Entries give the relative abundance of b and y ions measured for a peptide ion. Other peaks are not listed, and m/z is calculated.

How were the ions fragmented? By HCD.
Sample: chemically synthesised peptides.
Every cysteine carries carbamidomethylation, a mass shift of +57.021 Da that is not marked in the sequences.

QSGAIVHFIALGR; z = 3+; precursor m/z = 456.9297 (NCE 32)
175.119; 10 (y1)
216.098; 9 (b2)
232.140; 8 (y2)
344.156; 1 (b4)
345.224; 14 (y3)
347.188; 1 (b7^2+)
407.240; 77 (y7^2+)
416.262; 53 (y4)
456.774; 19 (y8^2+)
513.316; 12 (y9^2+)
529.346; 69 (y5)
548.835; 6 (y10^2+)
577.346; 12 (y11^2+)
620.862; 6 (y12^2+)
676.414; 100 (y6)
813.473; 39 (y7)
912.541; 12 (y8)
1025.625; 1 (y9)

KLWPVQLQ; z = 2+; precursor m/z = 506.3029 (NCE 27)
147.076; 100 (y1)
242.186; 11 (b2)
260.160; 62 (y2)
263.163; 2 (b4^2+)
312.697; 3 (b5^2+)
376.726; 18 (b6^2+)
388.219; 12 (y3)
428.266; 90 (b3)
433.268; 4 (b7^2+)
487.287; 3 (y4)
525.318; 6 (b4)
584.340; 88 (y5)
624.387; 28 (b5)
752.445; 68 (b6)
770.420; 14 (y6)
865.529; 52 (b7)

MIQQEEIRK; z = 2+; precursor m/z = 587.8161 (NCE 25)
147.113; 11 (y1)
245.132; 41 (b2)
303.214; 14 (y2)
373.190; 29 (b3)
416.298; 13 (y3)
465.754; 100 (y7^2+)
514.763; 4 (b8^2+)
522.296; 45 (y8^2+)
545.341; 16 (y4)
674.383; 33 (y5)
759.334; 6 (b6)
802.442; 66 (y6)
930.500; 82 (y7)
1028.519; 4 (b8)
1043.584; 5 (y8)

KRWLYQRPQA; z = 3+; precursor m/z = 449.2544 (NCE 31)
315.166; 17 (y3)
471.267; 33 (y4)
564.825; 16 (b8^2+)
584.367; 21 (b4)
599.326; 100 (y5)
609.331; 20 (y9^2+)
628.854; 16 (b9^2+)
762.389; 49 (y6)
875.473; 13 (y7)
875.489; 13 (b6)

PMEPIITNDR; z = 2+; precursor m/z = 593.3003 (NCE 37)
175.119; 41 (y1)
229.101; 52 (b2)
358.143; 23 (b3)
505.237; 20 (y4)
618.321; 25 (y5)
731.405; 13 (y6)
828.457; 100 (y7)
957.500; 26 (y8)
1088.541; 20 (y9)

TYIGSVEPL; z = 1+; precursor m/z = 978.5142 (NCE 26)
132.102; 13 (y1)
229.155; 75 (y2)
265.118; 35 (b2)
358.197; 22 (y3)
378.202; 20 (b3)
435.224; 18 (b4)
522.256; 21 (b5)
601.319; 4 (y6)
621.324; 40 (b6)
750.367; 100 (b7)
847.420; 5 (b8)

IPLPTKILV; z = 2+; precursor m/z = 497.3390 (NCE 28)
118.086; 5 (y1)
211.144; 64 (b2)
231.170; 9 (y2)
324.228; 14 (b3)
325.715; 1 (b6^2+)
335.729; 16 (y6^2+)
382.257; 7 (b7^2+)
392.271; 6 (y7^2+)
421.281; 1 (b4)
438.799; 6 (b8^2+)
440.797; 53 (y8^2+)
472.349; 2 (y4)
522.329; 1 (b5)
573.397; 2 (y5)
650.424; 8 (b6)
670.450; 100 (y6)
763.508; 12 (b7)
783.534; 20 (y7)
876.592; 5 (b8)
880.587; 10 (y8)

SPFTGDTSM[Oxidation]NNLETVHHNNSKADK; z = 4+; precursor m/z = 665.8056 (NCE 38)
147.113; 42 (y1)
185.092; 100 (b2)
262.140; 54 (y2)
332.160; 43 (b3)
333.177; 64 (y3)
433.208; 42 (b4)
457.228; 52 (y8^2+)
461.272; 12 (y4)
490.230; 11 (b5)
525.757; 80 (y9^2+)
548.304; 13 (y5)
575.292; 13 (y10^2+)
605.257; 41 (b6)
625.815; 42 (y11^2+)
662.347; 19 (y6)
690.337; 59 (y12^2+)
706.304; 32 (b7)
746.879; 39 (y13^2+)
776.390; 48 (y7)
793.336; 14 (b8)
803.900; 14 (y14^2+)
913.449; 90 (y8)
1050.508; 54 (y9)

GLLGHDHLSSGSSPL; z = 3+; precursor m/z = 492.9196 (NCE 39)
132.102; 5 (y1)
171.113; 23 (b2)
229.155; 100 (y2)
284.197; 4 (b3)
316.187; 2 (y3)
341.218; 1 (b4)
365.685; 14 (b7^2+)
422.227; 10 (b8^2+)
465.743; 13 (b9^2+)
478.277; 4 (b5)
509.259; 5 (b10^2+)
537.770; 7 (b11^2+)
581.286; 3 (b12^2+)
593.304; 8 (b6)
730.363; 27 (b7)
843.447; 8 (b8)
930.479; 3 (b9)
999.474; 1 (y10)
1017.511; 1 (b10)
1074.533; 2 (b11)
1161.565; 1 (b12)

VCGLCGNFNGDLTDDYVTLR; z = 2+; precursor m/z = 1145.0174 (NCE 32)
175.119; 30 (y1)
260.106; 25 (b2)
317.128; 74 (b3)
389.251; 90 (y3)
488.319; 28 (y4)
651.382; 71 (y5)
766.409; 63 (y6)
881.436; 21 (y7)
982.484; 60 (y8)
1095.568; 100 (y9)
1267.616; 96 (y11)
1381.659; 82 (y12)
1528.728; 54 (y13)
1699.792; 60 (y15)

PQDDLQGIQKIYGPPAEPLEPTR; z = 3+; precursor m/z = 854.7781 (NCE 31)
175.119; 11 (y1)
226.119; 45 (b2)
341.146; 23 (b3)
356.703; 6 (y6^2+)
373.219; 36 (y3)
456.173; 42 (b4)
502.262; 7 (y4)
505.269; 9 (y9^2+)
553.796; 100 (y10^2+)
562.291; 5 (b10^2+)
569.257; 14 (b5)
582.306; 5 (y11^2+)
615.346; 7 (y5)
618.833; 22 (b11^2+)
697.315; 21 (b6)
700.364; 7 (b12^2+)
712.399; 78 (y6)
728.875; 4 (b13^2+)
754.337; 17 (b7)
777.402; 6 (b14^2+)
784.428; 10 (y14^2+)
841.441; 16 (y7)
848.457; 9 (y15^2+)
867.421; 24 (b8)
912.479; 10 (y8)
933.510; 10 (y17^2+)
995.479; 18 (b9)
997.539; 7 (y18^2+)
1009.531; 47 (y9)
1054.081; 5 (y19^2+)
1106.584; 52 (y10)
1123.574; 9 (b10)
1163.605; 76 (y11)
1169.108; 10 (y21^2+)
1326.669; 67 (y12)
1399.722; 6 (b12)
1439.753; 15 (y13)
1456.743; 11 (b13)

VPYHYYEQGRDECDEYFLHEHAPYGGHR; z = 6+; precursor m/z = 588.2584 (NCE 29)
175.119; 12 (y1)
197.128; 3 (b2)
213.614; 2 (y4^2+)
295.146; 3 (y5^2+)
312.178; 3 (y2)
343.672; 100 (y6^2+)
369.199; 8 (y3)
379.191; 9 (y7^2+)
387.516; 4 (y10^3+)
425.211; 5 (y11^3+)
426.221; 62 (y4)
447.720; 3 (y8^2+)
474.234; 7 (y12^3+)
497.251; 4 (b4)
512.241; 6 (y9^2+)
528.588; 10 (y13^3+)
571.602; 3 (y14^3+)
580.771; 27 (y10^2+)
589.284; 75 (y5)
637.313; 23 (y11^2+)
660.314; 2 (b5)
710.847; 30 (y12^2+)
757.374; 8 (y7)
815.686; 4 (y20^3+)
849.354; 6 (b13^2+)
877.701; 2 (b20^3+)
894.433; 8 (y8)
901.386; 6 (y22^3+)
906.868; 3 (b14^2+)
971.389; 4 (b15^2+)
1010.095; 2 (y24^3+)
1023.476; 3 (y9)